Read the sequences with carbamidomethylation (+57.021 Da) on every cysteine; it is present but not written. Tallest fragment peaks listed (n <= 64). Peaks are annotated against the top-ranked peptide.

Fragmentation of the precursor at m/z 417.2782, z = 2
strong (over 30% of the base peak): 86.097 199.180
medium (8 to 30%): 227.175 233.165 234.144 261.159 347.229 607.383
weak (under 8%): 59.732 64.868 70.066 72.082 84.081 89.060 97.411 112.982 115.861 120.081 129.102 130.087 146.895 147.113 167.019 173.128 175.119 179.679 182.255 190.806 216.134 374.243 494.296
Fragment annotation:
86.10: immonium L/I
199.18: a(2)
234.14: y(2)
227.18: b(2)
261.16: internal-LF
233.17: internal-LF-CO
347.23: y(3)
607.38: y(5)
129.10: y(1)-H2O
120.08: immonium F
374.24: internal-LLF
494.30: y(4)
84.08: immonium K-NH3
147.11: y(1)
216.13: y(2)-H2O
130.09: y(1)-NH3
ID: LLLFLSK
P(correct): 98%
Chemical formula: C42H72N8O9 | Error: -0.5 ppm | Backbone bonds with an ion: 5 of 6 | Residues the ladder does not order: none

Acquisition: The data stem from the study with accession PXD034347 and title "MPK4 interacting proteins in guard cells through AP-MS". Sample organism: Arabidopsis thaliana. 500 epidermal peels ground in buffer; anti-FLAG bead immunoprecipitation with 3xFLAG peptide elution; SDS-PAGE, in-gel trypsin digestion, ZipTip desalting; nanoLC C18 (180 min gradient) on Q Exactive Plus, DDA top10 HCD. Sample conditions: treatment: bait: anti-FLAG immunoprecipitation; extract: anti-FLAG immunoprecipitate. The protease used was trypsin. Fragmentation by HCD.